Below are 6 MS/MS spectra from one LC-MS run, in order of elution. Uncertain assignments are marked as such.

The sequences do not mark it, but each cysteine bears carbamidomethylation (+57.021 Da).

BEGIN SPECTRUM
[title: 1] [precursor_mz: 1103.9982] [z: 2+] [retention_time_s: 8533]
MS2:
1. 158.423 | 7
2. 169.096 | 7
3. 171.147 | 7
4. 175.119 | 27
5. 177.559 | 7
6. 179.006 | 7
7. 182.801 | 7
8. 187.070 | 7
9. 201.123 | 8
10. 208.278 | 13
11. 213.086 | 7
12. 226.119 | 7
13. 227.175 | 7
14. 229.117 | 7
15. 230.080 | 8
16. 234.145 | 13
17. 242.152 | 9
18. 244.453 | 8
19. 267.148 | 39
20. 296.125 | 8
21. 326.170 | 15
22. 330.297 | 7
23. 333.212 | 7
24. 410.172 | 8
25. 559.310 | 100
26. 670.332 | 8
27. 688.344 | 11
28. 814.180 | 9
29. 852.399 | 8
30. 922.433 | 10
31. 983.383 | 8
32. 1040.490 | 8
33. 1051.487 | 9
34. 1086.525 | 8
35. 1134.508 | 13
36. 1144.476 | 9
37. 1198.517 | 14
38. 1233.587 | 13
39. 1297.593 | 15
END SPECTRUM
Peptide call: FFDNN(+0.98)GTLVM(+15.99)EAYEPEVSK
Confidence in the match: 75%
Also possible: FFDN(+0.98)NGTLVM(+15.99)EAYEPEVSK (confidence 10%)
Labelled peaks under the best match: 201.123 (int EV-CO); 229.117 (int EV); 234.145 (y2+); 267.148 (a2+); 326.170 (int PEV); 333.212 (y3+); 410.172 (b3+); 559.310 (y5+); 670.332 (y6-H2O+); 688.344 (y6+); 922.433 (y8+); 1051.487 (y9+); 1198.517 (y10+); 1233.587 (y11-CH4SO+); 1297.593 (y11+)

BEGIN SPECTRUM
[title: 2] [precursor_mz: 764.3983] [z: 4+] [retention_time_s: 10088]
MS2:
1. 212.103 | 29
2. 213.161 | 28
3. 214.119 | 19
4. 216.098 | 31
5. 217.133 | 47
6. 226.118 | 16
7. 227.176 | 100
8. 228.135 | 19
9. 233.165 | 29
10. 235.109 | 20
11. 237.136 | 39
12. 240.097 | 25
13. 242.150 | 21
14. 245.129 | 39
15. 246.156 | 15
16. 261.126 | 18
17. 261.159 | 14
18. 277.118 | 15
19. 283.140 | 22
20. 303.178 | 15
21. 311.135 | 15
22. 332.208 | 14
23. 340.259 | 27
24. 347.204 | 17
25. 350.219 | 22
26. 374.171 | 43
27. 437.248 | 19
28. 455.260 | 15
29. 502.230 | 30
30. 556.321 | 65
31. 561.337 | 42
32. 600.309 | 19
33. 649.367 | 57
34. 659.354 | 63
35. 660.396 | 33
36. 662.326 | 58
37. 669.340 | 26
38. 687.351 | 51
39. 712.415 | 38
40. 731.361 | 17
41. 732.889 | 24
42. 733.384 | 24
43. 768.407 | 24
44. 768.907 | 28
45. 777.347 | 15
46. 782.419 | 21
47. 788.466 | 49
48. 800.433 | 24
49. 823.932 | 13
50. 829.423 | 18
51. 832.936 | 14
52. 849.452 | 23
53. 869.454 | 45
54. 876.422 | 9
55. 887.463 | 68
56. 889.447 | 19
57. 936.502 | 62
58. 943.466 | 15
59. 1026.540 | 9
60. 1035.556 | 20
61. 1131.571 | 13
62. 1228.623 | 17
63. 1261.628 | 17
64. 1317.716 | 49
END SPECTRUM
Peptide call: HVISYSLSPFEQQAFPNAVSHGVPNVAR with an M+3 precursor
Confidence in the match: 95%
Labelled peaks: 212.103 (int PN); 213.161 (int VI); 214.119 (int NV); 217.133 (int PF-CO); 237.136 (b2+); 245.129 (int PF); 246.156 (y2+); 277.118 (int FE); 283.140 (int PNA); 332.208 (b3-H2O+); 350.219 (b3+); 374.171 (int PFE); 437.248 (b4+); 502.230 (int PFEQ); 556.321 (y5+); 600.309 (b5+); 659.354 (y13++); 669.340 (b6-H2O+); 687.351 (b6+); 712.415 (y7+); 732.889 (y14++); 733.384 (y14++ 13C); 768.407 (y15++); 768.907 (y15++ 13C); 782.419 (b7-H2O+); 800.433 (b7+); 823.932 (y16-NH3++); 849.452 (y8+); 869.454 (b8-H2O+); 887.463 (b8+); 936.502 (y9+); 1035.556 (y10+); 1131.571 (b10+); 1317.716 (y13+)

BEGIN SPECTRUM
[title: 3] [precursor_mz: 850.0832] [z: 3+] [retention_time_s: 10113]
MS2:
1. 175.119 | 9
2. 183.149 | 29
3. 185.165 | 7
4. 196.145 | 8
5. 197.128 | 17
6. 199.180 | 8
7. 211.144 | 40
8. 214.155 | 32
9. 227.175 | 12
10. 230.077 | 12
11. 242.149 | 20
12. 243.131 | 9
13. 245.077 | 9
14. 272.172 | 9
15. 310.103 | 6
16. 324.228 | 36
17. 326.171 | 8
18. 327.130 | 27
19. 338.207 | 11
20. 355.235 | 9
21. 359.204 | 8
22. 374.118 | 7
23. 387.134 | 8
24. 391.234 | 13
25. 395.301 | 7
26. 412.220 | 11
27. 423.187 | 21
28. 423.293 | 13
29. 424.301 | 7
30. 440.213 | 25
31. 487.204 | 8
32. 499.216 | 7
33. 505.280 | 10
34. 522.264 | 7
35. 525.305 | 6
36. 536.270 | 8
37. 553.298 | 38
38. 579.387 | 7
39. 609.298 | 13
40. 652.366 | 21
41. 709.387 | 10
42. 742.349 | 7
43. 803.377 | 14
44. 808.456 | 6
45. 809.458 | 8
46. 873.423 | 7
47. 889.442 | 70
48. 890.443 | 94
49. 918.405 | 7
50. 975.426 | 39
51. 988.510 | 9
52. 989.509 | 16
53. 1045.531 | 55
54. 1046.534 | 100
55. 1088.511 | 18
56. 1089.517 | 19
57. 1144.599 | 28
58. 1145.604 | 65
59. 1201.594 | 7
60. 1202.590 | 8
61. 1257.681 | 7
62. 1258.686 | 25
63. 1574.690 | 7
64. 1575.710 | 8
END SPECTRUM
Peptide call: QLLEQM(+15.99)VIDEELLGDGHSYSPR with an M+3 precursor
Confidence in the match: 98%
Labelled peaks: 175.119 (y1+); 214.155 (a2+); 242.149 (b2+); 272.172 (y2+); 338.207 (b3-NH3+); 355.235 (b3+); 359.204 (y3+); 522.264 (y4+); 609.298 (y5+); 742.349 (b6-NH3+); 803.377 (y7+); 918.405 (y8+); 975.426 (y9+); 1088.511 (y10+); 1089.517 (y10+ 13C); 1201.594 (y11+); 1202.590 (y11+ 13C); 1574.690 (y14+)

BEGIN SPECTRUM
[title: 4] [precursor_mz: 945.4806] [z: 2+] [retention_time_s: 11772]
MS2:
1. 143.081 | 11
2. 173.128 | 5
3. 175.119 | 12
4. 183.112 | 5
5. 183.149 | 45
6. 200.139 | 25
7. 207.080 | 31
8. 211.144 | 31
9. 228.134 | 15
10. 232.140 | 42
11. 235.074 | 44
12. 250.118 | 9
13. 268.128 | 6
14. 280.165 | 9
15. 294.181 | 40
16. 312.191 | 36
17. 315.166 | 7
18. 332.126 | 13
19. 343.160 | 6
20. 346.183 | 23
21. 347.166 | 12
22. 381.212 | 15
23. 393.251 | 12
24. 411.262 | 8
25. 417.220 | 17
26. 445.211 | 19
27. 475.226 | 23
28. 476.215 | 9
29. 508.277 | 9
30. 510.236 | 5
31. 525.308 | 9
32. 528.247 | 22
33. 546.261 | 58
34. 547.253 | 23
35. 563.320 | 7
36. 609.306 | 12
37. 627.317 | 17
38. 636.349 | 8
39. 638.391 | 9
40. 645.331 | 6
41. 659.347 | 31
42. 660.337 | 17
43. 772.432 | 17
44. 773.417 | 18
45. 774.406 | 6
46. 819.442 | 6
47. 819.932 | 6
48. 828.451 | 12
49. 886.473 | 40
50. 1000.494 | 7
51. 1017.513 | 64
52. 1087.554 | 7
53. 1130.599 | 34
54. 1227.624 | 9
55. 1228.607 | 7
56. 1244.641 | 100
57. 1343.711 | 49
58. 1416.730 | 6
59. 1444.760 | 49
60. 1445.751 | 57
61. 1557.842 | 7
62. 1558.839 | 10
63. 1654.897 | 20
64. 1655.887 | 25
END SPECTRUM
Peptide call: M(+15.99)SPITVNLMNLLAENGR with an M+1 precursor
Confidence in the match: 50%
Also possible: M(+15.99)SPLTVNLMNLLAENGR with an M+1 precursor (confidence 50%)
Labelled peaks under the best match: 175.119 (y1+); 183.149 (int PI-CO); 200.139 (int NL-CO); 207.080 (a2+); 211.144 (int PI); 228.134 (int NL); 232.140 (y2+); 235.074 (b2+); 268.128 (b3-CH4SO+); 294.181 (int PIT-H2O); 312.191 (int PIT); 315.166 (int TVN); 332.126 (b3+); 346.183 (y3+); 381.212 (b4-CH4SO+); 411.262 (int PITV); 445.211 (b4+); 475.226 (y4+); 528.247 (b5-H2O+); 546.261 (b5+); 627.317 (b6-H2O+); 638.391 (int PITVNL); 645.331 (b6+); 659.347 (y6+); 772.432 (y7+); 819.442 (y15-NH3++); 886.473 (y8+); 1000.494 (y9-NH3+); 1017.513 (y9+); 1130.599 (y10+); 1227.624 (y11-NH3+); 1244.641 (y11+); 1343.711 (b12+); 1444.760 (y13+); 1557.842 (y14+); 1558.839 (y14+ 13C); 1654.897 (y15+); 1655.887 (y15+ 13C)

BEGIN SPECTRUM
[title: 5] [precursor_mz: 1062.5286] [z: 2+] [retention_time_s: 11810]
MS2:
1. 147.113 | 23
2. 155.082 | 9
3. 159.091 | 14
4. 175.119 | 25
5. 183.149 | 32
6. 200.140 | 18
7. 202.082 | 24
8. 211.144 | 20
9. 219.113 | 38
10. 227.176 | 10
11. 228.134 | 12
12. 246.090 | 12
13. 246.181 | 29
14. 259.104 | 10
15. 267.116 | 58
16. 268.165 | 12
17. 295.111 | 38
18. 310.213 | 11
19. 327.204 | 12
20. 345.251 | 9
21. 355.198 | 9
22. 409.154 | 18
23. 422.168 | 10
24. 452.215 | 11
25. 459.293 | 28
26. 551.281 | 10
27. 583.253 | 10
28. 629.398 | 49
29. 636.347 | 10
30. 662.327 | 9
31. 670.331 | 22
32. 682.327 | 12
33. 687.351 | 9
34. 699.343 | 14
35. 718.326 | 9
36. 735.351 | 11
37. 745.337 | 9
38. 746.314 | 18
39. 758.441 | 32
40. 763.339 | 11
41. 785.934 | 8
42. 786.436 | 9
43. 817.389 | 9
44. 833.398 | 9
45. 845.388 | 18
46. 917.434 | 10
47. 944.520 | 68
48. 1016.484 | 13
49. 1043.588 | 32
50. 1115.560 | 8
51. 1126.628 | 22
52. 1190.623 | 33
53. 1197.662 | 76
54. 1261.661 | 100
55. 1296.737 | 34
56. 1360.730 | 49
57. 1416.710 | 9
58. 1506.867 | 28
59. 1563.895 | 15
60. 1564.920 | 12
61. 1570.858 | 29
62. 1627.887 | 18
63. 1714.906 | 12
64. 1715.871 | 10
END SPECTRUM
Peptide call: YMNSGPIVAM(+15.99)VWEGLNVVK with an M+1 precursor
Confidence in the match: 90%
Labelled peaks: 147.113 (y1+); 155.082 (int GP); 159.091 (Imm-W); 183.149 (int PI-CO); 200.140 (int LN-CO); 202.082 (int NS); 211.144 (int PI); 228.134 (int LN); 246.090 (int MN); 246.181 (y2+); 259.104 (int NSG); 267.116 (a2+); 268.165 (int GPI); 295.111 (b2+); 310.213 (int PIV); 327.204 (int LNV); 345.251 (y3+); 355.198 (int SGPI); 409.154 (b3+); 459.293 (y4+); 629.398 (y6+); 735.351 (a7+); 745.337 (b7-H2O+); 746.314 (b7-NH3+); 758.441 (y7+); 763.339 (b7+); 785.934 (y14++); 786.436 (y14++ 13C); 845.388 (b8-NH3+); 944.520 (y8+); 1016.484 (b10-CH4SO+); 1043.588 (y9+); 1115.560 (b11-CH4SO+); 1126.628 (y10-CH4SO+); 1190.623 (y10+); 1197.662 (y11-CH4SO+); 1261.661 (y11+); 1296.737 (y12-CH4SO+); 1360.730 (y12+); 1506.867 (y14-CH4SO+); 1563.895 (y15-CH4SO+); 1570.858 (y14+); 1627.887 (y15+); 1714.906 (y16+)

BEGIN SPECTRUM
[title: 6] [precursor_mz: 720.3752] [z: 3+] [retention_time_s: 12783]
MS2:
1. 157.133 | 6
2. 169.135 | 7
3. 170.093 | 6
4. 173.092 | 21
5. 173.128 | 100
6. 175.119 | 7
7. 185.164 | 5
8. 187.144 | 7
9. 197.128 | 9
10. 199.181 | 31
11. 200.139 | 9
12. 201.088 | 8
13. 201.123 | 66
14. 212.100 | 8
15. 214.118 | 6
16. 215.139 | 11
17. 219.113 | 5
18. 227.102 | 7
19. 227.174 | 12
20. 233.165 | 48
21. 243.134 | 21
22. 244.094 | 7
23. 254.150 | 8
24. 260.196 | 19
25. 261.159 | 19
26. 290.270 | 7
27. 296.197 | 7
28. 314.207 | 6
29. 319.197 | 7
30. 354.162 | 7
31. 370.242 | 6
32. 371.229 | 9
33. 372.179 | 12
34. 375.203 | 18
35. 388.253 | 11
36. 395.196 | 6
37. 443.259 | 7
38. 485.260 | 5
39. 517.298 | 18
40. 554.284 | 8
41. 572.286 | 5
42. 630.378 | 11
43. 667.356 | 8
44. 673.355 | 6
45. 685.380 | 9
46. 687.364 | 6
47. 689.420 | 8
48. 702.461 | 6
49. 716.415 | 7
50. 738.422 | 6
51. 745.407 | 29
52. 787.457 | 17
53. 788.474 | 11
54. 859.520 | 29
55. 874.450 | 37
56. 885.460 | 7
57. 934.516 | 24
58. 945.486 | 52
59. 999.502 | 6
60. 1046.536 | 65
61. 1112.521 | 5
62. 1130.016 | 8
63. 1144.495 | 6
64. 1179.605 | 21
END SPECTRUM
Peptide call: SLLEELAQ(+0.98)NITAEDLEQLK with an M+1 precursor
Confidence in the match: 55%
Also possible: SLLEELAQN(+0.98)ITAEDLEQLK with an M+1 precursor (confidence 35%)
Labelled peaks under the best match: 173.092 (int TA); 173.128 (a2+); 187.144 (int IT-CO); 197.128 (int IT-H2O); 199.181 (int LL-CO); 201.088 (int AQ(+0.98)); 201.123 (b2+); 215.139 (int IT); 227.174 (int LL); 243.134 (int LE); 244.094 (int Q(+0.98)N); 260.196 (y2+); 296.197 (b3-H2O+); 314.207 (b3+); 370.242 (y3-H2O+); 371.229 (y3-NH3+); 372.179 (int LEE); 388.253 (y3+); 485.260 (int LLEE); 517.298 (y4+); 554.284 (b5-H2O+); 572.286 (b5+); 630.378 (y5+); 667.356 (b6-H2O+); 685.380 (b6+); 745.407 (y6+); 874.450 (y7+); 885.460 (b8+); 945.486 (y8+); 999.502 (b9+); 1046.536 (y9+)

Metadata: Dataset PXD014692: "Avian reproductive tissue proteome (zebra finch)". In terms of species, the sample is from Taeniopygia guttata. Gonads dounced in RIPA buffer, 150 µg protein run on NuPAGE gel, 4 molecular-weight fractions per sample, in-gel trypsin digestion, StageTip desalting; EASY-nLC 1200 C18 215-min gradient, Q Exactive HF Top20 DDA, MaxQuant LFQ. Digestion enzyme: trypsin. Precursor fragmentation: HCD.